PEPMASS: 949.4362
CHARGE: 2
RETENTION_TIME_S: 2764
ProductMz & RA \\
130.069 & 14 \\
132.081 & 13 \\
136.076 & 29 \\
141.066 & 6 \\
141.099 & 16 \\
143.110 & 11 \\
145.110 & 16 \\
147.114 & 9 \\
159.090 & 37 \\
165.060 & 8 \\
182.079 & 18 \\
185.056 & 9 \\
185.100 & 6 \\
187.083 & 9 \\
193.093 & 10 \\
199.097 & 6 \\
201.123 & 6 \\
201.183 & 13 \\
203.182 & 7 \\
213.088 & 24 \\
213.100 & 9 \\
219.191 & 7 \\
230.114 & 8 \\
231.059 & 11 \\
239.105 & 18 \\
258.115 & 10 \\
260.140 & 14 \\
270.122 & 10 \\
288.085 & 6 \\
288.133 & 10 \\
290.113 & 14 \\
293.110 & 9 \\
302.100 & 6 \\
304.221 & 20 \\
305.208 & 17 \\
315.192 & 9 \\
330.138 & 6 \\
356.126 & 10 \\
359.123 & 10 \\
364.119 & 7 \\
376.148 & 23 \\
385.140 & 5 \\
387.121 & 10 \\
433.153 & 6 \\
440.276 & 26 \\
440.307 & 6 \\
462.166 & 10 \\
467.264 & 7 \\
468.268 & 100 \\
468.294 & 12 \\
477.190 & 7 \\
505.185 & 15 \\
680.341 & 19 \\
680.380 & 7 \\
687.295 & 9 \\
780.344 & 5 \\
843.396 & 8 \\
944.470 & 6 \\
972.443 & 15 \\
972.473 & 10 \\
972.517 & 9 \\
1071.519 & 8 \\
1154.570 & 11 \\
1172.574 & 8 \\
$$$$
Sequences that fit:
1) (itraq8)-YPDYEVTWADDGY 99%
Mods: an iTRAQ 8-plex tag on the N-terminus; Mass error: +11.5 ppm; Bonds covered: 7 of 12; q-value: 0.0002; Source protein: 14 kDa phosphohistidine phosphatase (Phpt1, A6JT83); Location: 112-124; Taxon: Rattus norvegicus; Stretches of unproven order: P2-D3, Y4-E5, W8-D11
Annotated peaks: 136.076 (Imm-Y); 159.090 (Imm-W); 182.079 (y1); 239.105 (y2); 376.148 (internal-PDY); 440.276 (a1); 468.268 (b1); 680.341 (b3); 972.473 (b5); 1071.519 (b6); 1154.570 (b7-H2O); 1172.574 (b7)

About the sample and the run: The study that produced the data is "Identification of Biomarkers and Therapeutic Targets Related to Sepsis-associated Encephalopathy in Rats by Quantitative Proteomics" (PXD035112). Species sampled: Rattus norvegicus. The sample: strain: Sprague-Dawley; material: whole brain tissue; time: 24 h after surgery; mixed groups: cecal ligation and puncture sepsis and sham surgery. The protease here was trypsin. The mass spectrometer was TripleTOF 5600.